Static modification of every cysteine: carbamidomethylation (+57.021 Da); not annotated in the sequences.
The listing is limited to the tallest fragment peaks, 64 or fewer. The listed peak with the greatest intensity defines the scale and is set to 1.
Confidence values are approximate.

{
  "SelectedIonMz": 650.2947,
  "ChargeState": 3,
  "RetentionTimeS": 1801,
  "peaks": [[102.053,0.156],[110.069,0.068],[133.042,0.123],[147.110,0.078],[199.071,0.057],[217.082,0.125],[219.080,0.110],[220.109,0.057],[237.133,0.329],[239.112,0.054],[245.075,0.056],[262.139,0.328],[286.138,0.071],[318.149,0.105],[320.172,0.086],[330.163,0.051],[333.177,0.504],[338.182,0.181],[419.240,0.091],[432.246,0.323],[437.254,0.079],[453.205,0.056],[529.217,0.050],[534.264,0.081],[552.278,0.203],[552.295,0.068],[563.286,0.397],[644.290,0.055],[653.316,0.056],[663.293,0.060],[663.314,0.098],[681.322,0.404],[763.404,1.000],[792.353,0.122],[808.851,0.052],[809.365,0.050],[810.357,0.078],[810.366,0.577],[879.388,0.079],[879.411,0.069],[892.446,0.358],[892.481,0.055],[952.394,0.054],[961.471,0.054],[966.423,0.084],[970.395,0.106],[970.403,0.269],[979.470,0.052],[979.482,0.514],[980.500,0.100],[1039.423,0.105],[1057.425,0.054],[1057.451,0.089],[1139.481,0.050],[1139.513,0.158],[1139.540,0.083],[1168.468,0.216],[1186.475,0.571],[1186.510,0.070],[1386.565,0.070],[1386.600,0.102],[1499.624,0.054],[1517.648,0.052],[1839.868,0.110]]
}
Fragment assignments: 262.14 is y2; 333.18 is y3; 432.25 is y4; 563.29 is y5; 763.40 is y7; 892.45 is y8; 979.48 is y9; 1139.51 is y10; 237.13 is b2; 338.18 is b3; 437.25 is b4; 552.28 is b5; 681.32 is b6; 810.37 is b7; 970.40 is b8; 1057.43 is b9; 529.22 is b9²⁺; 1186.48 is b10; 1386.60 is b12; 1517.65 is b13; 808.85 is b14²⁺; 961.47 is y9-H2O; 320.17 is b3-H2O; 419.24 is b4-H2O; 534.26 is b5-H2O; 663.31 is b6-H2O; 792.35 is b7-H2O; 952.39 is b8-H2O; 1039.42 is b9-H2O; 1168.47 is b10-H2O; 1499.62 is b13-H2O; 644.29 is precursor-H2O³⁺; 199.07 is int SE-H2O; 217.08 is int SE; 219.08 is int SM; 239.11 is int HT; 245.08 is int DE; 286.14 is int VAD; 318.15 is int SMV; 110.07 is imm H; 133.04 is imm C(cam)
Possible identities:
#1 VHTVDEECSELSMVADK, 0.95
Elemental formula: C79H129N21O32S2
Precursor error: +3.5 ppm
Intensity explained: 81%
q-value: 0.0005
Source protein: Major urinary protein 7 (Mup7, L7MUC7)

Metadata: Sample from Mus musculus. The sample: material: urine. The digest was prepared with trypsin. Data were collected on TripleTOF 5600.